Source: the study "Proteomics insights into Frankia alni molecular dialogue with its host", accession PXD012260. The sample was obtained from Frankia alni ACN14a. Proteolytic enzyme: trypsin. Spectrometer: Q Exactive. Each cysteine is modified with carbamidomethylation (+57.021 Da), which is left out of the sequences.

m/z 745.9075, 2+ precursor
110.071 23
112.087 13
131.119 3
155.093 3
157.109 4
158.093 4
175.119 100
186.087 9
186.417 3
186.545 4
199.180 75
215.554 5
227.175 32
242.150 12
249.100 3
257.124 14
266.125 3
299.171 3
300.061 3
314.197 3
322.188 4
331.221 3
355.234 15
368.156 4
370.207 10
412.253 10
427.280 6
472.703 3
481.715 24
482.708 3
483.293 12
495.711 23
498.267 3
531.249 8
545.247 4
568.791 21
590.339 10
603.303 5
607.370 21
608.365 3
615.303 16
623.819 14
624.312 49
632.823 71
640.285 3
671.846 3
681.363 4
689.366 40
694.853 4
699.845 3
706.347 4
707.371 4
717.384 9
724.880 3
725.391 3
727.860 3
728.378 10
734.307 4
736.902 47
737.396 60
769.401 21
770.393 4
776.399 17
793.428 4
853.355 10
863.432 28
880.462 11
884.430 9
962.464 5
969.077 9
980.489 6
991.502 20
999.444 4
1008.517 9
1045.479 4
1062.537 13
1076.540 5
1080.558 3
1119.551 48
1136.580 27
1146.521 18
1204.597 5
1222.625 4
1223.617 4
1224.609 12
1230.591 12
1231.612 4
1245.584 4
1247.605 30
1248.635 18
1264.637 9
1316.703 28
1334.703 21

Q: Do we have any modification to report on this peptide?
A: No, nothing to report.

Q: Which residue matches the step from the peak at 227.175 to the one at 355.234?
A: The gap comes to 128.059. The residue that fits is glutamine (Q), residue mass 128.059.

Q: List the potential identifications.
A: IIQGAQSGEYLRR
Reliability: very strong

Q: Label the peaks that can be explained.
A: [(175.119, "y1"), (331.221, "y2"), (607.370, "y4"), (793.428, "y6"), (880.462, "y7"), (1008.517, "y8"), (1136.580, "y10"), (568.791, "y10(2+)"), (1264.637, "y11"), (632.823, "y11(2+)"), (689.366, "y12(2+)"), (227.175, "b2"), (355.234, "b3"), (412.253, "b4"), (483.293, "b5"), (1316.703, "b12"), (157.109, "y1-H2O"), (158.093, "y1-NH3"), (314.197, "y2-NH3"), (427.280, "y3-NH3"), (590.339, "y4-NH3"), (776.399, "y6-NH3"), (863.432, "y7-NH3"), (991.502, "y8-NH3"), (1062.537, "y9-NH3"), (1119.551, "y10-NH3"), (1247.605, "y11-NH3"), (623.819, "y11-H2O(2+)"), (624.312, "y11-NH3(2+)"), (681.363, "b7-NH3"), (199.180, "a2"), (736.902, "parent-H2O(2+)"), (737.396, "parent-NH3(2+)"), (186.087, "int(QG)"), (242.150, "int(IQ)"), (257.124, "int(QGA)"), (299.171, "int(IQG)"), (370.207, "int(IQGA)"), (112.087, "imm. R-NH3")]

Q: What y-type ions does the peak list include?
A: y1, y2, y4, y6, y7, y8, y10, y11 and y12.

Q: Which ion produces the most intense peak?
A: m/z 175.119 is assigned as y1, that is, the last residue (R), charge 1+.